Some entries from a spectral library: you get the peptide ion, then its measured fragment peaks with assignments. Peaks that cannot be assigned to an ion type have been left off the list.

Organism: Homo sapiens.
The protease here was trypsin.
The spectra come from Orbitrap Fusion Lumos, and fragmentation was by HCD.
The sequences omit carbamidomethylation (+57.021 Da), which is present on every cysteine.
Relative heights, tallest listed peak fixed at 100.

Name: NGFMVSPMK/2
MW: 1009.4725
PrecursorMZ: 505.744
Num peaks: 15
120.081 100 immonium F
129.102 53 y1-H2O
130.086 26 y1-NH3
144.077 16 a2
147.113 56 y1
172.072 30 b2
261.123 19 y2-NH3
278.154 13 y2
319.140 18 b3
375.206 54 y3
444.227 8 y4-H2O
462.238 37 y4
561.306 21 y5
692.347 33 y6
896.442 8 y8
Conf.: near certain